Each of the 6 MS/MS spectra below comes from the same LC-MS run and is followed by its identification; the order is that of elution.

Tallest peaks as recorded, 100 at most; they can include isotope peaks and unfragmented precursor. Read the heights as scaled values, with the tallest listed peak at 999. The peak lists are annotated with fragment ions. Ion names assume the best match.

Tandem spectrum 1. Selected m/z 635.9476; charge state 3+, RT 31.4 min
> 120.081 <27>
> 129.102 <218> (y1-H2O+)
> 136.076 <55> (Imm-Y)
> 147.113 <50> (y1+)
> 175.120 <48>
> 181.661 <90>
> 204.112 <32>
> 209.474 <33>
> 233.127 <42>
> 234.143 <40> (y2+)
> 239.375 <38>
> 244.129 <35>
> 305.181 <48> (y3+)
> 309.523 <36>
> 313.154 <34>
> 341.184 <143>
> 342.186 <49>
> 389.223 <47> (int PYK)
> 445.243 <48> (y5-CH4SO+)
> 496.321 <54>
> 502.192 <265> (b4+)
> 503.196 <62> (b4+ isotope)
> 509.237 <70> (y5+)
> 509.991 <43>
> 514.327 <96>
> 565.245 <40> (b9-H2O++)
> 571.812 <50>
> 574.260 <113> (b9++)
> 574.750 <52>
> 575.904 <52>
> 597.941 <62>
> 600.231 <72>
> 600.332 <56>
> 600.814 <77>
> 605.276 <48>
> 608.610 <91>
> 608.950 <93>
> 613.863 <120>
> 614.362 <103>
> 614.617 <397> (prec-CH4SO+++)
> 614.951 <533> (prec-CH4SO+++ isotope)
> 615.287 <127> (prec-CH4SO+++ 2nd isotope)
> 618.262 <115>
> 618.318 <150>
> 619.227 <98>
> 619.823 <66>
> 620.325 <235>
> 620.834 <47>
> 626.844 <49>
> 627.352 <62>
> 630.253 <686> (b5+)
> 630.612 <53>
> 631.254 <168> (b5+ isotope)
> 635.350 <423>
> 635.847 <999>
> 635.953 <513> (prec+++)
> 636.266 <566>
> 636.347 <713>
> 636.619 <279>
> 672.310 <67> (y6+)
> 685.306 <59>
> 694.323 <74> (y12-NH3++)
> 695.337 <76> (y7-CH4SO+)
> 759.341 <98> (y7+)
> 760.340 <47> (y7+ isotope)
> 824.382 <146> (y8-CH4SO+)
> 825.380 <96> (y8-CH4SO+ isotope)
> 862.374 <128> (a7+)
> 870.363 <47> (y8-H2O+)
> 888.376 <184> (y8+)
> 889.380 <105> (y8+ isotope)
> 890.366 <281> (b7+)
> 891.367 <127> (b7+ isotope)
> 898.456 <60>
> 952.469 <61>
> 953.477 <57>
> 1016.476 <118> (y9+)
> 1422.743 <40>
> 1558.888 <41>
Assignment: DRDDQPYKESYGM(+15.99)ASK [99%]
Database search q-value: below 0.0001

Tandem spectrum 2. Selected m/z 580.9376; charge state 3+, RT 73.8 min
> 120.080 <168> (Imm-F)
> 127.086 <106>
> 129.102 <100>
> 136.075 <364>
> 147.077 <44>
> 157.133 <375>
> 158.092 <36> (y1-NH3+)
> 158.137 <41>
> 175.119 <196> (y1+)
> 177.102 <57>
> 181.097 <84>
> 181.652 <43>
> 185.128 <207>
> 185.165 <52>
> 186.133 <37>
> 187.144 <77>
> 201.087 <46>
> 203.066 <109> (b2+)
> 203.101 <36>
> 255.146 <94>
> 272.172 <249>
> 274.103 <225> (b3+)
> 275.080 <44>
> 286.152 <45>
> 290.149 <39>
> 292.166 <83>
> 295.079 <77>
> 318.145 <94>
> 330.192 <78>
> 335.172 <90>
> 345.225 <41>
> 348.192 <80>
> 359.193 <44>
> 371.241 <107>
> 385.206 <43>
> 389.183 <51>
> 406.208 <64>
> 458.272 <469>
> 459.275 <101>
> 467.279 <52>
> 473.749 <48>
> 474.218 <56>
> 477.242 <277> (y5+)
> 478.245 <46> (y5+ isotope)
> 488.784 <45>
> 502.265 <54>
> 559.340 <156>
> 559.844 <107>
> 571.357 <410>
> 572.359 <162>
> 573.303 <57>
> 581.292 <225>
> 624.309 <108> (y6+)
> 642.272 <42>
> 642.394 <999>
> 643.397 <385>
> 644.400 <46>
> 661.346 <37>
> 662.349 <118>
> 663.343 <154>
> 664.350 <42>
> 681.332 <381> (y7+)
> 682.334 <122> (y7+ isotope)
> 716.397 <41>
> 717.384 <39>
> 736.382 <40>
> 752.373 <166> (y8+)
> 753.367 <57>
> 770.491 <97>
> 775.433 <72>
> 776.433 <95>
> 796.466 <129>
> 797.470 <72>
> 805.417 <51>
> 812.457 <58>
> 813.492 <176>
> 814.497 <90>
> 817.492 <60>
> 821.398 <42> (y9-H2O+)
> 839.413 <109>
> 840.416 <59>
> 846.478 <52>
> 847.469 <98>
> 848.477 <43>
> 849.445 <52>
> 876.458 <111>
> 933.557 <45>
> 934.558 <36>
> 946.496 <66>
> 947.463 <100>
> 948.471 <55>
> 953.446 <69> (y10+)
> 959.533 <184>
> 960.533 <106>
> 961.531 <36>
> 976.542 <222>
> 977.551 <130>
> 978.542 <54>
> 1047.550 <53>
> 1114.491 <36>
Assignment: SDAIAGLC(+57.02)NSAGFGTSGR [99%]
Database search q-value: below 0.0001

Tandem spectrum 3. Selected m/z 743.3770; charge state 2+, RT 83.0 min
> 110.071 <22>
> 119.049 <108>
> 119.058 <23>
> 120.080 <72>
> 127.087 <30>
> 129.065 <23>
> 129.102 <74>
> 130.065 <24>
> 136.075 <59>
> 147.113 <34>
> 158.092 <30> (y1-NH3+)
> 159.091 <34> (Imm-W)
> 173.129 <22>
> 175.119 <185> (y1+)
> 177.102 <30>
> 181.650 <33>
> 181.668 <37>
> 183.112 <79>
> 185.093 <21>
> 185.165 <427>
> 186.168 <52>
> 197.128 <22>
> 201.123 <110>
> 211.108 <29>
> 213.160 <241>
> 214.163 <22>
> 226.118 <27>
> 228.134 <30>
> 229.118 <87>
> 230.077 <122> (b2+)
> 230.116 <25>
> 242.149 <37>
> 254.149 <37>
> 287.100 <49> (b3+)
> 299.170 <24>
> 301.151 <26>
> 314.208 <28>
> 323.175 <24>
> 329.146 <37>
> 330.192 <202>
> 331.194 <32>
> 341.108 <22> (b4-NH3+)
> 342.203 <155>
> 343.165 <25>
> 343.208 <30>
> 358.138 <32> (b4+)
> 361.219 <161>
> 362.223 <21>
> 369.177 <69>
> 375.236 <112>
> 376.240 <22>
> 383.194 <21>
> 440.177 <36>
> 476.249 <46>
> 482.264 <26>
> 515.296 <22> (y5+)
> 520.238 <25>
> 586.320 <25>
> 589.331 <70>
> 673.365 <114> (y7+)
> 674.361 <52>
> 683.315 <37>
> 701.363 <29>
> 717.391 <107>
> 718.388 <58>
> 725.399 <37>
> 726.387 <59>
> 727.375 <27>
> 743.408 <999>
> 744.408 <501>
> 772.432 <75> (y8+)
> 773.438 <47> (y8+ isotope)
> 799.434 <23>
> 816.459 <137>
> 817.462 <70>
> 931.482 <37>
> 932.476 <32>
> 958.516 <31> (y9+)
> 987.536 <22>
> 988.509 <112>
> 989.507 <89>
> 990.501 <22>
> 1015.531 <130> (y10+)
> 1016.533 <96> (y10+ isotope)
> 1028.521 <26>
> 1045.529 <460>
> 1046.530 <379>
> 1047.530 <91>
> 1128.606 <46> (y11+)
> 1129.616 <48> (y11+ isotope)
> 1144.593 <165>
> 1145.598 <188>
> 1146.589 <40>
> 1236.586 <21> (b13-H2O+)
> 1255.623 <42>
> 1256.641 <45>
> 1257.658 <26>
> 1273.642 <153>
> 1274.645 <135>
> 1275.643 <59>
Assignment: NDGALGWVGTSPVGR [99%]
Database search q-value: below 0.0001

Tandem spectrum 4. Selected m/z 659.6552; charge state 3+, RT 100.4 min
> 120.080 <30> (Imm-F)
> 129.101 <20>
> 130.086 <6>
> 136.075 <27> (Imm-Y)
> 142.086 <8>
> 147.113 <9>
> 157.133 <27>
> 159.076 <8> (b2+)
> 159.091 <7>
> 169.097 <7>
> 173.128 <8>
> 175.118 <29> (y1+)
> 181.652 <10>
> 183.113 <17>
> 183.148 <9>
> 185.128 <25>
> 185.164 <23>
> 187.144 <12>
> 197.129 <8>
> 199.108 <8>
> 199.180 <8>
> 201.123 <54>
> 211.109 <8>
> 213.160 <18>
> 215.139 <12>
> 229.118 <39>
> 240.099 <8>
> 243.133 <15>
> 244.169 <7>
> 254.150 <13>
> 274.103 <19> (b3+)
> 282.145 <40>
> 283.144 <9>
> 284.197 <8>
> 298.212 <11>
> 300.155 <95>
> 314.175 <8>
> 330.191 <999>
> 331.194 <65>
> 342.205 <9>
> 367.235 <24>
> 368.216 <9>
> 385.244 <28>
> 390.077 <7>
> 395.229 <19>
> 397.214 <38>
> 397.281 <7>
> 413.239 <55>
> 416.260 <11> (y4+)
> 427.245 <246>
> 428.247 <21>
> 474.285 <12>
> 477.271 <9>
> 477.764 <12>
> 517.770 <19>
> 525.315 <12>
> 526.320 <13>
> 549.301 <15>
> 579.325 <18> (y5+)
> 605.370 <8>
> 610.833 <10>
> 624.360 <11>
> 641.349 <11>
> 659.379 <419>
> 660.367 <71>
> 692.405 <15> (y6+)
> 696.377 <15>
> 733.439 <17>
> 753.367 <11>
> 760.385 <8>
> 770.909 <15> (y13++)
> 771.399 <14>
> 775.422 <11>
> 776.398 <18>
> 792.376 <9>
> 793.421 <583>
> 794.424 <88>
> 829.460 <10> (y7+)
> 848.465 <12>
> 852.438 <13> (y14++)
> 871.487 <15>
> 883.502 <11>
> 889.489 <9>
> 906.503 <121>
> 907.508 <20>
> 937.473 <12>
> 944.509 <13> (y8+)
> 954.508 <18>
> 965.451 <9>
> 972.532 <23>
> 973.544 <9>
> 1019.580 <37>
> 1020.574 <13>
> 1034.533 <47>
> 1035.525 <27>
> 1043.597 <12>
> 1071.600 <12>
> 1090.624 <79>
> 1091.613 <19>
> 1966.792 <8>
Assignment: TGDYGTYFKDHLYIAGR [90%]
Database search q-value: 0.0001
Looks chimeric with: EVALLPFTSSVR (2+), giving b2+ (229.118), b3+ (300.155), b4+ (413.239), b5+ (526.320), y5+ (549.301), y7+ (793.421), b8+ (871.487), y8+ (906.503), y9+ (1019.580), y10+ (1090.624)

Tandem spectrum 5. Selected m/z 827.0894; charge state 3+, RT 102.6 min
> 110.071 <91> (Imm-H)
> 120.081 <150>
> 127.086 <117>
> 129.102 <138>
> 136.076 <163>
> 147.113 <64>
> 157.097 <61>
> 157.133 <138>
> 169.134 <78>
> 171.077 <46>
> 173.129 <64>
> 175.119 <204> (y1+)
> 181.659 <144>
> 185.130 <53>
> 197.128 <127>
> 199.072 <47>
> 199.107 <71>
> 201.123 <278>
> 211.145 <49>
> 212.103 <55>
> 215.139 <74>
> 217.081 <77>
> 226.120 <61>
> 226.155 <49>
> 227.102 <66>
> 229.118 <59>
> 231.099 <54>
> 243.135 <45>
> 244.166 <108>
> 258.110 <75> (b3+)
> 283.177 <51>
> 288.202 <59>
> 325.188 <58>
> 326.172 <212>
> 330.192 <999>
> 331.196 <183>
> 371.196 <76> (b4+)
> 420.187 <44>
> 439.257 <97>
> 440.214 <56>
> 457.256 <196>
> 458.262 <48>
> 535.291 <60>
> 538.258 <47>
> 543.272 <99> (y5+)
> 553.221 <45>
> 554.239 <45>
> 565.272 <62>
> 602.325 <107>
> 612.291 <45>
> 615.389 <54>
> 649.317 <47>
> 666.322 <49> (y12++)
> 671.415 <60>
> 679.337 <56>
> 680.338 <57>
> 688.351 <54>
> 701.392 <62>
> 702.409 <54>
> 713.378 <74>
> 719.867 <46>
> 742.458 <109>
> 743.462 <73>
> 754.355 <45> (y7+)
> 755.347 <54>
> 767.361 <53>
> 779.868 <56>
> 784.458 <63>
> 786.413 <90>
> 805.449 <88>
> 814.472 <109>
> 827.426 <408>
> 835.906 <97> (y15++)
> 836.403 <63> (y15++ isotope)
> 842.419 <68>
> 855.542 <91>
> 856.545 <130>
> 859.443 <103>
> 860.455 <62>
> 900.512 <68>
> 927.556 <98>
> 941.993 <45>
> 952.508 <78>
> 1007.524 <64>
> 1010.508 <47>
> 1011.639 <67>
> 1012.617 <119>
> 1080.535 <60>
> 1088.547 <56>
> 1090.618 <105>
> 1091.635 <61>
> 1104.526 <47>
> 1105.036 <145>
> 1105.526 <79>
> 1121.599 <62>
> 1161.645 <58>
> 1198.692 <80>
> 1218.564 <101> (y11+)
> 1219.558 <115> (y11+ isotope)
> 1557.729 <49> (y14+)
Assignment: AGELLPVEIPEIPEHTPNGSSHR [90%]
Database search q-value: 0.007

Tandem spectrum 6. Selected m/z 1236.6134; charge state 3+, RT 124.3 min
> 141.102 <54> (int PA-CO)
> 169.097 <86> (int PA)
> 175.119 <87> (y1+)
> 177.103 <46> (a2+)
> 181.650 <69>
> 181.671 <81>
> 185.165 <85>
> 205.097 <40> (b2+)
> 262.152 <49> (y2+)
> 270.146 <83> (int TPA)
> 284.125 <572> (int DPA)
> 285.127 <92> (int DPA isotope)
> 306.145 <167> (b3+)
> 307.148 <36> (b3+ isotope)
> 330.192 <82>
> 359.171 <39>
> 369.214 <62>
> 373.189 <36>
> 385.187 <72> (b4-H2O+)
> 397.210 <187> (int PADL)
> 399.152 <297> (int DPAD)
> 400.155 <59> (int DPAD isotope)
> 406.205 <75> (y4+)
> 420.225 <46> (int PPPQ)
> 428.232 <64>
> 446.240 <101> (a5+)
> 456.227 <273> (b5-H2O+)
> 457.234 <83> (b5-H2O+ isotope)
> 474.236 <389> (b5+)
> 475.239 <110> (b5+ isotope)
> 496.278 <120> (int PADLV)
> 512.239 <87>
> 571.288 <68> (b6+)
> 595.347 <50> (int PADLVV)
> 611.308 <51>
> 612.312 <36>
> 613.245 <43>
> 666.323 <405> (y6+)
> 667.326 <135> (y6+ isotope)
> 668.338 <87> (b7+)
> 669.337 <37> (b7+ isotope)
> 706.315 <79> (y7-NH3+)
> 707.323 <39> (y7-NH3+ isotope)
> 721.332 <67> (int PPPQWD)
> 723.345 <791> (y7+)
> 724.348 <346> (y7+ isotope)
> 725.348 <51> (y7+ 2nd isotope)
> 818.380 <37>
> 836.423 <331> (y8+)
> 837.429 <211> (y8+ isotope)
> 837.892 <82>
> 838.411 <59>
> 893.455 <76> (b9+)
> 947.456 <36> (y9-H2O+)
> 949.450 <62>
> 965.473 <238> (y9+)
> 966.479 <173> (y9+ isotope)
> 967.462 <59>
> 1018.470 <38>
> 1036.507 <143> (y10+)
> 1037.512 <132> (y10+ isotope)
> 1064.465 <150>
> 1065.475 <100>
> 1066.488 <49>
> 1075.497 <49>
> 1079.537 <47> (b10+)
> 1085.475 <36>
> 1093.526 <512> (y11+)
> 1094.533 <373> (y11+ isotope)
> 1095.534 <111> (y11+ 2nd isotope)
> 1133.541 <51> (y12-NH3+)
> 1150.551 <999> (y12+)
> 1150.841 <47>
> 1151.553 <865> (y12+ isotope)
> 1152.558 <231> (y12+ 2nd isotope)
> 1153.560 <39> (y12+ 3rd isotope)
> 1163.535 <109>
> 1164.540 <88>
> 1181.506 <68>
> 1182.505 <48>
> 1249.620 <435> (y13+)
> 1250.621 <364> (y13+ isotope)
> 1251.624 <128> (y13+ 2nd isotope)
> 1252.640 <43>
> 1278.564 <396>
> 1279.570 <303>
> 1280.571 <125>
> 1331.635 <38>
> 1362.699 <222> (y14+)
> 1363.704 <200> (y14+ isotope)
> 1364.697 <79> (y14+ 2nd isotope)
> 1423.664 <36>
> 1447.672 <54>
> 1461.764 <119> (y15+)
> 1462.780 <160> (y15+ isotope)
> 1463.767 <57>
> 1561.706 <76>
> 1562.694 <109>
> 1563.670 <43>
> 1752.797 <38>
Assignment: GFTPAPPPQWDDLDVDPADLVVIVGGAEIGPYGSSR [99%]
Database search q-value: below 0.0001

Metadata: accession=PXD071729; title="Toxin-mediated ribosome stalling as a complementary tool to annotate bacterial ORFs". The sample analysed here came from Mycobacterium tuberculosis H37Rv. enzyme=trypsin. Instrument for these spectra: Orbitrap Eclipse.